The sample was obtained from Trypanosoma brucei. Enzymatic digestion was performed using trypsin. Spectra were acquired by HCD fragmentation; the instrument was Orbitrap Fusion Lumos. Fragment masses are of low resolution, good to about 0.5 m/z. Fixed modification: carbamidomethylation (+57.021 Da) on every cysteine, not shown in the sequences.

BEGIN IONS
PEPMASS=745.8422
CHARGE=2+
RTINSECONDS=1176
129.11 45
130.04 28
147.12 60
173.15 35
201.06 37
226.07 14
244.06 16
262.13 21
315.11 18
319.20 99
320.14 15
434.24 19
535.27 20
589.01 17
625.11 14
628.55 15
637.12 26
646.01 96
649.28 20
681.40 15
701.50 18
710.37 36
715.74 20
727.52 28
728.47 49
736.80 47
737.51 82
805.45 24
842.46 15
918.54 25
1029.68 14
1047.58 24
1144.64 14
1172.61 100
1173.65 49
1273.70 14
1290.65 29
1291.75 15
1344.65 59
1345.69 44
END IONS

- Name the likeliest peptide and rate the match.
  AENEELRNTDGDK
Certainty: 99%
Next best: none close

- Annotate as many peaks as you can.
  - y1 +K, 147.12
- y2 +D, 262.13
- y3 +G, 319.20
- y4 +D, 434.24
- y5 +T, 535.27
- y6 +N, 649.28
- y7 +R, 805.45
- y8 +L, 918.54
- y9 +E, 1047.58
- y10^2 +E, 589.01
- y11 +N, 1290.65
- y11^2, 646.01
- y12^2 +E, 710.37
- b2 +AE, 201.06
- b3 +N, 315.11
- b7, 842.46
- b10 +NTD, 1172.61
- b12 +GD, 1344.65
- y1-H2O, 129.11
- y11-NH3, 1273.70
- y12-H2O^2, 701.50
- a2, 173.15
- precursor-H2O^2, 736.80
- b10 isotope, 1173.65
- y11 isotope, 1291.75
- b12 isotope, 1345.69

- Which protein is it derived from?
  Flagellar attachment zone protein 1 conserved domain-containing protein (Tb07.28B13.760, Q57WE8), residues 969 to 981.